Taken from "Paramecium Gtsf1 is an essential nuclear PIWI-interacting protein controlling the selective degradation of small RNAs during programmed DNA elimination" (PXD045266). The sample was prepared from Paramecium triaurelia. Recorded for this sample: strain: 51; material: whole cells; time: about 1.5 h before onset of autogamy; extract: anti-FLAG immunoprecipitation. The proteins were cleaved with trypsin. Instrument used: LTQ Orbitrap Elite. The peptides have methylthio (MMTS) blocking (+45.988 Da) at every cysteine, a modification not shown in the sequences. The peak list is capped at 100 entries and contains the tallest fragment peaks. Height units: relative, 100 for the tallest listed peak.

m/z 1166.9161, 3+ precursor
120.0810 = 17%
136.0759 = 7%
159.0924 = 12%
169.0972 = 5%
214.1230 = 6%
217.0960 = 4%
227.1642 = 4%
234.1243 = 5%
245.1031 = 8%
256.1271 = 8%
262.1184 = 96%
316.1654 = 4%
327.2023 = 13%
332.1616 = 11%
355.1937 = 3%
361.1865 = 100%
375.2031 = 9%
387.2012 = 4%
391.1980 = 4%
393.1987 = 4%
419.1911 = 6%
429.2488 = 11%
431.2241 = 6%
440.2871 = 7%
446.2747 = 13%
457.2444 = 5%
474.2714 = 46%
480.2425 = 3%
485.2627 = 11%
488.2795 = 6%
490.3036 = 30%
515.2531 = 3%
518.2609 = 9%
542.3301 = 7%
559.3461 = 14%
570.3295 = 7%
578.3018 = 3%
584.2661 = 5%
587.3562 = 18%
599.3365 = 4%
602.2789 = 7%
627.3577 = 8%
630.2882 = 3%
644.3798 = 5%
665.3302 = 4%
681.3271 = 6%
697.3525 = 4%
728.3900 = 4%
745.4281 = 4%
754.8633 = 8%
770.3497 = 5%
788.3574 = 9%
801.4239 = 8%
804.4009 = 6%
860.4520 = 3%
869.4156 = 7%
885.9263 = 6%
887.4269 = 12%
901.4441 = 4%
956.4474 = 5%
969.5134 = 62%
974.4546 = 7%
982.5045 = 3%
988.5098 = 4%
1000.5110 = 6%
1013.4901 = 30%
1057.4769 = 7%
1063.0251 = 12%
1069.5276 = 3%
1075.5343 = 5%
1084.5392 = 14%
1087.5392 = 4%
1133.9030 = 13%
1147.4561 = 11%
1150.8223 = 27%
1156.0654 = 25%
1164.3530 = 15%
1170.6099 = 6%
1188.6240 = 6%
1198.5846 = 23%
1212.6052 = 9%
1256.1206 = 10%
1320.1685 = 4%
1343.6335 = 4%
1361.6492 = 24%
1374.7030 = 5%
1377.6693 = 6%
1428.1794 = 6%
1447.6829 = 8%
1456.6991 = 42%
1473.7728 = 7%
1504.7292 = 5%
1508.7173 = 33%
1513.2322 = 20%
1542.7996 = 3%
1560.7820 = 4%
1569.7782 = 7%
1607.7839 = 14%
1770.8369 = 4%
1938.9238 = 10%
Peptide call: FNVLLGTDQSLWVSPAYVFYNDPASSHPFVK - 99%
Modifications: none | Error: -0.9 ppm | Intensity explained: 76% | Cleavages seen: 23 of 30 | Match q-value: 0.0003 | Precursor neutral mass: 3497.726 Da
Interpreted peaks: 120.0810 [F immonium] | 136.0759 [Y immonium] | 159.0924 [W immonium] | 169.0972 [internal PA] | 234.1243 [a2] | 256.1271 [internal SPA] | 262.1184 [b2] | 327.2023 [internal NVL] | 332.1616 [internal PAY] | 361.1865 [b3] | 387.2012 [internal SLW] | 419.1911 [internal SPAY] | 440.2871 [internal NVLL] | 446.2747 [a4] | 457.2444 [b4-17] | 474.2714 [b4] | 485.2627 [y9(2+)] | 490.3036 [y4] | 570.3295 [b5-17] | 587.3562 [b5] | 627.3577 [y5] | 644.3798 [b6] | 681.3271 [y12(2+)] | 728.3900 [b7-17] | 745.4281 [b7] | 754.8633 [y13(2+)] | 801.4239 [y7] | 804.4009 [y14(2+)] | 860.4520 [b8] | 885.9263 [y15(2+)] | 969.5134 [y9] | 988.5098 [b9] | 1013.4901 [y18(2+)] | 1063.0251 [y19(2+)] | 1075.5343 [b10] | 1084.5392 [y10] | 1156.0654 [y20(2+)] | 1170.6099 [b11-18] | 1188.6240 [b11] | 1198.5846 [y11] | 1212.6052 [y21(2+)] | 1256.1206 [y22(2+)] | 1343.6335 [y12-18] | 1361.6492 [y12] | 1374.7030 [b12] | 1377.6693 [y24(2+)] | 1428.1794 [y25(2+)] | 1447.6829 [y26-18(2+)] | 1456.6991 [y26(2+)] | 1473.7728 [b13] | 1504.7292 [y27-17(2+)] | 1508.7173 [y13] | 1513.2322 [y27(2+)] | 1542.7996 [b14-18] | 1569.7782 [y28(2+)] | 1607.7839 [y14] | 1770.8369 [y15] | 1938.9238 [y17]